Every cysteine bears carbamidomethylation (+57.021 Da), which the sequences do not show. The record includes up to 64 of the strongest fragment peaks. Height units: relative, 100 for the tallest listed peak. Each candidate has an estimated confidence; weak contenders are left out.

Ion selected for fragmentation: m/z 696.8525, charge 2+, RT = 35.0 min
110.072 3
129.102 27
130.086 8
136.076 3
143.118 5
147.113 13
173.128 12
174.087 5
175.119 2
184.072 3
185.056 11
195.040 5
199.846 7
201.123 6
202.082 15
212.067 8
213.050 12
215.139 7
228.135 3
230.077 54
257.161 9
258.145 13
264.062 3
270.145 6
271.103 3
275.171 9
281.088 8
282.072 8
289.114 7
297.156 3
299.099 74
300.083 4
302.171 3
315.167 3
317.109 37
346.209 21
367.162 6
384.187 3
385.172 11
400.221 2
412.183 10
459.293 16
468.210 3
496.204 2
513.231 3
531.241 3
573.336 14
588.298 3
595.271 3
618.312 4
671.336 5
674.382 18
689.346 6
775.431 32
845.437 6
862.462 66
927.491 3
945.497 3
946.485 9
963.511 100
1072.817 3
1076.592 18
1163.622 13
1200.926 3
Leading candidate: DNSLTSTTNLAQK
Chance of being right: 99%
Lower-ranked matches: none found
Mods: none
Molecular formula: C56H97N17O24
Calculated monoisotopic mass: 1391.6892 Da
Precursor mass error: +0.9 ppm
Share of listed intensity explained: 84%
Cleavages seen: 11 of 12
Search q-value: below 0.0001
Organism: Schistosoma mansoni
Matched peaks:
963.511 → y9
299.099 → b3-H2O
862.462 → y8
230.077 → b2
317.109 → b3
775.431 → y7
129.102 → y1-H2O
346.209 → y3
1076.592 → y10
674.382 → y6
459.293 → y4
202.082 → a2
573.336 → y5
1163.622 → y11
258.145 → y2-NH3
147.113 → y1
173.128 → int SL-CO
213.050 → b2-NH3
412.183 → b4-H2O
275.171 → y2
257.161 → y2-H2O
946.485 → y9-NH3
212.067 → b2-H2O
130.086 → y1-NH3
289.114 → a3
215.139 → int LT
845.437 → y8-NH3
201.123 → int SL
300.083 → b3-NH3
945.497 → y9-H2O
315.167 → int NSL
302.171 → int SLT
531.241 → b5
228.135 → int NL
513.231 → b5-H2O
297.156 → int NSL-H2O
400.221 → int TNLA

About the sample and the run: Species of origin: Schistosoma mansoni. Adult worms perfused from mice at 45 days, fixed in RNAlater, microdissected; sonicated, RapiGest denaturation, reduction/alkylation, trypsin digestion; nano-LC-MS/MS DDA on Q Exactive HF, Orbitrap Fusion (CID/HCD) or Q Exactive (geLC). Sample details: material: esophageal fragment; time: adult, 45 days after mouse infection. The peptides result from digestion with trypsin.